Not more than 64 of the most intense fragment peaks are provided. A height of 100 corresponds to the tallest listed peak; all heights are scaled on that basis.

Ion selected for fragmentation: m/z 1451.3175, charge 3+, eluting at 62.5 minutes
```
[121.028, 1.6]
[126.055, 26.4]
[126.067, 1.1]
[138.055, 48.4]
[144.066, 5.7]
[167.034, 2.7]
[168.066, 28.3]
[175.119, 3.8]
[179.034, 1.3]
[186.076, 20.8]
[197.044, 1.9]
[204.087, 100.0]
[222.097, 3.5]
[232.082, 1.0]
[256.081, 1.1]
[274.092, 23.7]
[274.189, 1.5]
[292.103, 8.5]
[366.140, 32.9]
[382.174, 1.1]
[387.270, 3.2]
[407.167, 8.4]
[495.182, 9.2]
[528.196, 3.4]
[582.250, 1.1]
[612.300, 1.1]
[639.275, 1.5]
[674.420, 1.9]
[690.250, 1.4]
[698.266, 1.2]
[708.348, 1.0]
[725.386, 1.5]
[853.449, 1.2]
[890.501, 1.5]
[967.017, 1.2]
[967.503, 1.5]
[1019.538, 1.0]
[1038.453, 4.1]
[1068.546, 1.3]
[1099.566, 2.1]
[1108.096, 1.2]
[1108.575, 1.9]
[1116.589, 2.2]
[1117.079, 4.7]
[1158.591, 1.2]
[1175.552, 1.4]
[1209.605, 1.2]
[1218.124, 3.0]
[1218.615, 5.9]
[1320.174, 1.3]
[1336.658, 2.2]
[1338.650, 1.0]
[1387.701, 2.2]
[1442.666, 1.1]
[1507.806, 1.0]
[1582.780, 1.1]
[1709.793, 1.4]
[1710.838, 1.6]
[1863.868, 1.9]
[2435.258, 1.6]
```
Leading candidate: LDAPTNLQFVNETDSTVLVR, glycosylated (about 2118 Da of glycan, composition uncertain), taking the precursor as the M+2 isotope peak
Est. probability: 0.90
Precursor neutral mass: 4350.931 Da
Matched peaks: 138.055: ox HexNAc fragment, 144.066: ox HexNAc fragment, 168.066: ox HexNAc-2H2O, 175.119: y1, 186.076: ox HexNAc-H2O, 204.087: ox HexNAc, 274.189: y2, 366.140: ox HexHexNAc, 387.270: y3, 528.196: ox Hex2HexNAc, 612.300: b6, 674.420: y6, 708.348: b7-NH3, 725.386: b7, 853.449: b8, 890.501: y8, 967.017: y17++, 1019.538: y9, 1099.566: b10, 1116.589: Y0++, 1218.124: Y1++, 1218.615: Y1++ iso1, 2435.258: Y1

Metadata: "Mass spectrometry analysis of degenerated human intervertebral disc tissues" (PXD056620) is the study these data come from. Species sampled: Homo sapiens. Protease used: trypsin. Spectra from Q Exactive HF, fragmentation method HCD.